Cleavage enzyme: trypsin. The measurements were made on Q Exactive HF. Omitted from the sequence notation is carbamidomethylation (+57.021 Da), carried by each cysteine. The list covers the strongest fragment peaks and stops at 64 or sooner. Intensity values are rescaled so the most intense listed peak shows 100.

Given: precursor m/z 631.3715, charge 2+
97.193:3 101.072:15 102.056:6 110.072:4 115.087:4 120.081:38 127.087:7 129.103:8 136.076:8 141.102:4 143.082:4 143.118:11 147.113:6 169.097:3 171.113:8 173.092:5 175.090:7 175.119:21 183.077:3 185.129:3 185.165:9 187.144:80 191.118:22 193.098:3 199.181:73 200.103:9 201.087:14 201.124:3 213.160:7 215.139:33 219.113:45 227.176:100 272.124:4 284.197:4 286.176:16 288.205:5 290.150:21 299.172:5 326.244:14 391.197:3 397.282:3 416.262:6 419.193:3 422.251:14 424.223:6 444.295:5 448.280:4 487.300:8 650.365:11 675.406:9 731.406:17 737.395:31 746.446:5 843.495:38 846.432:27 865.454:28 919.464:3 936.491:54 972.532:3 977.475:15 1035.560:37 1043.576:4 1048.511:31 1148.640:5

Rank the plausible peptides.
ILVAQSYAQLR - confident, 99%

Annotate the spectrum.
101.072 is imm Q, 136.076 is imm Y, 143.118 is int. VA-CO, 171.113 is int. VA, 175.119 is y1, 185.165 is int. LV-CO, 199.181 is a2, 200.103 is int. AQ, 213.160 is int. LV, 227.176 is b2, 284.197 is int. LVA, 288.205 is y2, 299.172 is int. VAQ, 326.244 is b3, 397.282 is b4, 416.262 is y3, 424.223 is y7-H2O++, 487.300 is y4, 650.365 is y5, 737.395 is y6, 865.454 is y7, 919.464 is y8-NH3, 936.491 is y8, 1035.560 is y9, 1148.640 is y10

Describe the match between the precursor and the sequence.
The computed m/z is 631.3668; the error is therefore +7.5 ppm.

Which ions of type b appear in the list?
b2, b3 and b4.

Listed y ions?
y1, y2, y3, y4, y5, y6, y7, y8, y9 and y10.